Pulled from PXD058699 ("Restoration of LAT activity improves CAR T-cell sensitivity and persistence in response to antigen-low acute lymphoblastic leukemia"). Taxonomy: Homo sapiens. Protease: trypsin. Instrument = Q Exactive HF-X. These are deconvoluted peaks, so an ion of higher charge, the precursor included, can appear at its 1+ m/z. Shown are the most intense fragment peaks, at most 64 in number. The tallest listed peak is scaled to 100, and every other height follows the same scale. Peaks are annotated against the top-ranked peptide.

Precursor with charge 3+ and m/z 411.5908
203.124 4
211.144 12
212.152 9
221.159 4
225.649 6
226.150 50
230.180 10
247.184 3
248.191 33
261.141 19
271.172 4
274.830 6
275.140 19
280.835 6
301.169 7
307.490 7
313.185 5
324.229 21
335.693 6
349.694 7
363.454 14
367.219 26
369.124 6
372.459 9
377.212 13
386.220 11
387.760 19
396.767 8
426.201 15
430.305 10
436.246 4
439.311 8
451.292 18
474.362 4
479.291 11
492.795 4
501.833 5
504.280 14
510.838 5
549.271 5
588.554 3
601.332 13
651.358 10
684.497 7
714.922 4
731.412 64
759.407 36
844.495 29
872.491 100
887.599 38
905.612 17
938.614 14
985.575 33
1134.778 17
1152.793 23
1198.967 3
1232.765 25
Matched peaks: 872.491 (b(7)); 731.412 (a(6)); 226.150 (b(4)-98^2+); 887.599 (b(8)-98); 759.407 (b(6)); 248.191 (y(2)); 985.575 (b(8)); 844.495 (a(7)); 1232.765 (p); 324.229 (PIL internal); 275.140 (b(4)^2+); 387.760 (b(7)-98^2+); 451.292 (b(4)-98); 211.144 (PI internal); 230.180 (y(2)-18); 684.497 (y(6)); 549.271 (b(4)); 474.362 (y(4)); 203.124 (b(2)-17)
ID: GR[+6.0201]R[+6.0201]S[+79.9663]PILLPK[+4.0251]
Confidence: about even
Not ruled out: none close
Measured neutral mass: 1231.751 Da